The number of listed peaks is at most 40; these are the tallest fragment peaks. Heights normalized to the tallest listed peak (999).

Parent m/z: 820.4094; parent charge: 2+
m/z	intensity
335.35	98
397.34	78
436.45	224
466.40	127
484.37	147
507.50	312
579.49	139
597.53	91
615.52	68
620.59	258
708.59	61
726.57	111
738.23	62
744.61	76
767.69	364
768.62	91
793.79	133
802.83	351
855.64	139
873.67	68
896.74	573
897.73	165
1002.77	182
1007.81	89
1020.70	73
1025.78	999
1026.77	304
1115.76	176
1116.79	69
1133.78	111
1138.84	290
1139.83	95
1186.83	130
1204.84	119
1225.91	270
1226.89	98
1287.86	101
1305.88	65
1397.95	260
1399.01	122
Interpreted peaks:
1025.78 → y9
896.74 → y8
767.69 → y7
507.50 → y5
1026.77 → y9 iso1
1138.84 → y10
1225.91 → y11
1397.95 → y13
620.59 → y6
436.45 → y4
1002.77 → b9-H2O
1115.76 → b10-H2O
897.73 → y8 iso1
484.37 → b5-H2O
855.64 → b8-H2O
1186.83 → b11-H2O
1399.01 → y13 iso1
1204.84 → b11
1133.78 → b10
726.57 → b7-H2O
1287.86 → b12-H2O
335.35 → y3
1226.89 → y11 iso1
1139.83 → y10 iso1
597.53 → b6-H2O
768.62 → y7 iso1
1007.81 → y9-H2O
397.34 → b4-H2O
744.61 → b7
1020.70 → b9
615.52 → b6
873.67 → b8
1305.88 → b12
Assignment: ELGDSLEEFLATSTK, probability 0.99
Mods: none; Calculated mass: 1638.7988 Da; Precursor mass error: +3.3 ppm; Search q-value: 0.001; Source protein: Sedoheptulose-1,7-bisphosphatase, chloroplastic (SELMODRAFT_105333, D8RQS9); Location: 7-21; Taxon: Selaginella moellendorffii; Observed mass: 1638.804 Da

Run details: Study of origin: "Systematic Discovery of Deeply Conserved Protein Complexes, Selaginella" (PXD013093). The biological material was derived from Selaginella moellendorffii. Experimental condition: run type: fraction series; material: green tissue; extract: native protein extract, size exclusion chromatography; fraction: SEC fraction 23. Digestion enzyme: trypsin. The peptides were measured on Orbitrap Fusion Lumos. Fragment m/z values are accurate only to about 0.5.